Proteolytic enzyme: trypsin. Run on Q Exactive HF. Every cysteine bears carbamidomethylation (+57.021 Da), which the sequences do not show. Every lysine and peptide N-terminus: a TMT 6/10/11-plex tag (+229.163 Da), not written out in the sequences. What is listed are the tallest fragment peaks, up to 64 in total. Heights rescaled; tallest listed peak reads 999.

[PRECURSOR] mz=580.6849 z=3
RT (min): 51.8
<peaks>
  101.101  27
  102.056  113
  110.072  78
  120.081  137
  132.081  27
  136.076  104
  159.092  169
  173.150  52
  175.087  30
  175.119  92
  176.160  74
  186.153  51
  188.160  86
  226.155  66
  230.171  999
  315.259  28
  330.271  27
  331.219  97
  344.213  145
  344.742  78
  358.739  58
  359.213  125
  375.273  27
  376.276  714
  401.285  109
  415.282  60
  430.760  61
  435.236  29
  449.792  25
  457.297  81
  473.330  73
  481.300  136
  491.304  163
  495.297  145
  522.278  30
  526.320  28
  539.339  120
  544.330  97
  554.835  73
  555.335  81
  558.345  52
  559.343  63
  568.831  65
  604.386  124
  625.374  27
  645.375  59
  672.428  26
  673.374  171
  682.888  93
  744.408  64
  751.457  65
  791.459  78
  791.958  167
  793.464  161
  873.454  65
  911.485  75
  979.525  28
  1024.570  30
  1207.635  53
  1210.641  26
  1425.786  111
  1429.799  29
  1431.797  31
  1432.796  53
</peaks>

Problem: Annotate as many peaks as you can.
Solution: intact tag = 230.171; y1 = 376.276; y2 = 491.304; b4++ = 495.297; F immonium = 120.081; b1 = 359.213; y3 = 604.386; E immonium = 102.056; a1 = 331.219; b7++ = 682.888; y5 = 911.485; b5++ = 568.831; y4 = 751.457; b3++ = 415.282; b2++ = 358.739; y6 = 1024.570; b6++ = 625.374

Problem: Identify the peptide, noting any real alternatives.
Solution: EKLCFLDK
Est. probability: 99%
Other possibilities: none close

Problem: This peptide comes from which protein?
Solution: Very-long-chain enoyl-CoA reductase (Tecr, Q9CY27), residues 15 to 22.